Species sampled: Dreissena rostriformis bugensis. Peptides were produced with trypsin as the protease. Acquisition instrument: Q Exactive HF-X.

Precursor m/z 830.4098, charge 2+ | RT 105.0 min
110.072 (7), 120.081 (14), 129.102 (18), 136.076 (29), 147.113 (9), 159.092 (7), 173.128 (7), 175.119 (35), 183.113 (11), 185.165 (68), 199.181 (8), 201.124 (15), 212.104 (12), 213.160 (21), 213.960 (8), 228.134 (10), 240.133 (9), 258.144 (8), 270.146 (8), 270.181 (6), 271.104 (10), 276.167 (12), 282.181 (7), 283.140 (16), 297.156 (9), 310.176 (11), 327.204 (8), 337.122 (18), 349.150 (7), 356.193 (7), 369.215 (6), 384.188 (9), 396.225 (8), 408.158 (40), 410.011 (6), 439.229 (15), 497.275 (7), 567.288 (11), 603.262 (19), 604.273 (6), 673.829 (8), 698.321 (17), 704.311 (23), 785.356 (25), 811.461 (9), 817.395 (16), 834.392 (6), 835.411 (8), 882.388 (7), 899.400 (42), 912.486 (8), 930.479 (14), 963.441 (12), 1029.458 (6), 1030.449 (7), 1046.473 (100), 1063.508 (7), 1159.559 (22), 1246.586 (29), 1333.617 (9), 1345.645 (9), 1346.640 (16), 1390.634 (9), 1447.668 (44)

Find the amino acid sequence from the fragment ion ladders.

Precursor at m/z 830.4098 and 2+, hence neutral mass 1658.805 Da.

y series (read from the C-terminus; start 19.018, water plus a proton):
y1 175.119: +156.101 = R
y2 276.167: +101.048 = T
y3 439.229: +163.062 = Y
y4 567.288: +128.059 = Q
y5 698.321: +131.033 = M
y6 785.356: +87.035 = S
y7 899.400: +114.044 = N
y8 1046.473: +147.073 = F
y9 1159.559: +113.086 = L/I
y10 1246.586: +87.027 = S
y11 1333.617: +87.031 = S
y12 1390.634: +57.017 = G
y13 1447.668: +57.034 = G
From the last y ion to the intact peptide (MH+): 212.14 = a gap that could be L/I + V

b series, N-terminal residue first, counted from a proton (1.007):
b2 213.160: +212.153 = a gap that could be L/I + V
b3 270.181: +57.021 = G
b4 327.204: +57.023 = G

What the steps support is [gap 212.153]GGSSLFNSMQYTR; they leave the rest open. I and L are not distinguished.

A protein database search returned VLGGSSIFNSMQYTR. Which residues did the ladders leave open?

VL accounts for the 212.153 gap (calc. 212.152).
Calculated mass 1658.809 Da; observed 1658.805 Da.

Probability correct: 99%
Explained peaks:
1046.473  y8
185.165  a2
1447.668  y13
899.400  y7
175.119  y1
136.076  imm Y
1246.586  y10
785.356  y6
1159.559  y9
213.160  b2
698.321  y5
201.124  SI internal
439.229  y3
120.081  imm F
276.167  y2
567.288  y4
183.113  SI-H2O internal
228.134  LGG internal
1333.617  y11
1390.634  y12
327.204  b4
396.225  b5-H2O
173.128  SI-CO internal
882.388  y7-NH3
349.150  FNS internal
1029.458  y8-NH3
270.181  b3